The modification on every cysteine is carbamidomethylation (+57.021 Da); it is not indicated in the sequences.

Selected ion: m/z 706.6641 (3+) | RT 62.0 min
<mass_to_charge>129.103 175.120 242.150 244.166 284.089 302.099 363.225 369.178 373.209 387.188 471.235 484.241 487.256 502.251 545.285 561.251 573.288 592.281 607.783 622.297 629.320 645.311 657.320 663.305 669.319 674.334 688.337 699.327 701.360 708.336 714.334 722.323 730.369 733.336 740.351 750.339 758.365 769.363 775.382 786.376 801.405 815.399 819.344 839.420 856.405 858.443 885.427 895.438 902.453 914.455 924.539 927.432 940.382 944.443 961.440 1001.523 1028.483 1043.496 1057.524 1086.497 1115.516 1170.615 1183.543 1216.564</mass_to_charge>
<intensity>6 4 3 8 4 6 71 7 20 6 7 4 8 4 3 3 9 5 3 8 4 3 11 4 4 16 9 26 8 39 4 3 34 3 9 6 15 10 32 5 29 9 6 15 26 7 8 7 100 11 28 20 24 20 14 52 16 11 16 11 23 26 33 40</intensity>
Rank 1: AVYHWTVGENGETTAEPEK (99%)
Modifications: none; Molecular formula: C93H136N24O33; Monoisotopic mass: 2116.9702 Da; Intensity explained: 23%; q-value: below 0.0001; From protein: Clathrin heavy chain (BN1205_084360, B9PTE8); Location: 143-161; Measured neutral mass: 2116.970 Da; Residues whose order the peaks leave open: A1-H4, V7-G8, P17-K19
Marked peaks: 129.103 is y1-H2O; 373.209 is y3; 471.235 is b4; 484.241 is y4-H2O; 502.251 is y4; 573.288 is y5; 607.783 is b11²⁺; 629.320 is a5; 657.320 is b5; 663.305 is b12-H2O²⁺; 674.334 is y6; 730.369 is a6; 740.351 is b6-H2O; 758.365 is b6; 775.382 is y7; 839.420 is b7-H2O; 914.455 is b8; 961.440 is y9; 1043.496 is b9
Likely also present: IQLLENPDDAKR, charge 2, m/z 706.38; its peaks: 175.120 is y1; 242.150 is b2; 701.360 is y6; 815.399 is y7; 944.443 is y8; 1057.524 is y9; 1170.615 is y10

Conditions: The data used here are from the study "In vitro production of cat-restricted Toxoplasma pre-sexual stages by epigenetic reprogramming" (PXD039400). Species listed for the study: Homo sapiens and Toxoplasma gondii RH. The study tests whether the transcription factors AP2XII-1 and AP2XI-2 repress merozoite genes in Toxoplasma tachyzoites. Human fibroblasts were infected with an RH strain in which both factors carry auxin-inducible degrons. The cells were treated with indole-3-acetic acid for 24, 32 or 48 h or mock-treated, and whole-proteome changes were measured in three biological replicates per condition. Sample details: strain: RH AP2XII-1 mAID / AP2XI-2 mAID; material: infected human foreskin fibroblast cells; genotype: AP2XII-1 and AP2XI-2 conditional double knockdown (auxin-inducible degron); treatment: indole-3-acetic acid (AP2 depletion); time: 48 h; medium: DMEM with 10% fetal bovine serum. Cleavage enzyme: trypsin. The spectra were recorded on Q Exactive HF.